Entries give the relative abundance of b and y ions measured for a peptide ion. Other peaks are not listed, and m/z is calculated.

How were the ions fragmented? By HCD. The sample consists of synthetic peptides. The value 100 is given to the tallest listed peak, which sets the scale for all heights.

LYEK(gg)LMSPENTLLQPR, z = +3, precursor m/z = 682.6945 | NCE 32
<peaks>
175.119 [21] <y1>
272.172 [49] <y2>
277.155 [22] <b2>
400.230 [41] <y3>
513.314 [100] <y4>
534.296 [33] <y9++>
577.812 [12] <y10++>
626.398 [54] <y5>
648.335 [18] <b4>
727.446 [34] <y6>
761.419 [17] <b5>
841.489 [64] <y7>
892.460 [14] <b6>
970.532 [32] <y8>
979.492 [21] <b7>
1067.584 [56] <y9>
1154.616 [36] <y10>
1285.657 [25] <y11>
1398.741 [15] <y12>
</peaks>

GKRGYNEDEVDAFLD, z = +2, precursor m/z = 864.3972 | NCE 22
<peaks>
247.129 [8] <y2>
394.197 [6] <y3>
465.234 [4] <y4>
574.770 [3] <b10++>
580.261 [2] <y5>
632.284 [14] <b11++>
667.802 [38] <b12++>
676.353 [1] <b6>
679.330 [2] <y6>
741.336 [100] <b13++>
797.878 [100] <b14++>
805.395 [2] <b7>
808.372 [2] <y7>
920.422 [5] <b8>
1049.465 [4] <b9>
1148.533 [8] <b10>
1263.560 [9] <b11>
1334.597 [7] <b12>
1481.666 [4] <b13>
</peaks>

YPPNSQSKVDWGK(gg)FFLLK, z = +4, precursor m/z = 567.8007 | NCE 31
<peaks>
147.113 [36] <y1>
187.144 [2] <y3++>
260.197 [22] <y2>
261.123 [32] <b2>
373.281 [11] <y3>
455.281 [6] <y6++>
472.219 [2] <b4>
483.792 [4] <y7++>
501.256 [5] <b9++>
520.349 [19] <y4>
558.770 [7] <b10++>
576.832 [12] <y8++>
634.345 [5] <y9++>
667.418 [39] <y5>
670.027 [100] <y16+++>
680.320 [4] <b12++>
702.377 [55] <y17+++>
747.927 [3] <y11++>
774.342 [5] <b7>
791.443 [7] <y12++>
855.472 [4] <y13++>
874.923 [6] <b14++>
898.988 [20] <y14++>
909.556 [5] <y6>
956.010 [20] <y15++>
966.577 [8] <y7>
1152.656 [6] <y8>
1267.683 [4] <y9>
</peaks>

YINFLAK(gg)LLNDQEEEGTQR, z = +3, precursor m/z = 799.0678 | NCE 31
<peaks>
175.119 [28] <y1>
277.155 [79] <b2>
303.178 [12] <y2>
391.198 [83] <b3>
404.225 [9] <y3>
461.247 [89] <y4>
538.266 [33] <b4>
590.289 [68] <y5>
651.350 [18] <b5>
659.797 [15] <y11++>
719.332 [81] <y6>
837.408 [67] <y13++>
848.374 [78] <y7>
872.927 [100] <y14++>
929.469 [60] <y15++>
964.525 [12] <b7>
976.433 [60] <y8>
1003.003 [40] <y16++>
1060.024 [85] <y17++>
1091.460 [55] <y9>
1205.503 [91] <y10>
1318.587 [68] <y11>
1431.671 [45] <y12>
</peaks>

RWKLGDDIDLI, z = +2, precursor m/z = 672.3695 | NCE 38
<peaks>
132.102 [42] <y1>
245.186 [24] <y2>
343.188 [14] <b2>
378.711 [20] <b6++>
436.225 [85] <b7++>
471.283 [22] <b3>
492.767 [14] <b8++>
550.280 [51] <b9++>
641.388 [16] <b5>
756.415 [26] <b6>
871.442 [95] <b7>
1099.553 [100] <b9>
</peaks>

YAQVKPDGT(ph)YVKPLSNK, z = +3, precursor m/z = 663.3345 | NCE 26
<peaks>
147.113 [36] <y1>
235.108 [42] <b2>
261.156 [19] <y2>
343.713 [28] <y6++>
363.166 [89] <b3>
462.235 [38] <b4>
558.325 [100] <y5>
686.420 [50] <y6>
699.837 [64] <y12++>
763.884 [40] <y13++>
802.409 [33] <b7>
813.419 [50] <y14++>
877.448 [36] <y15++>
912.966 [21] <y16++>
</peaks>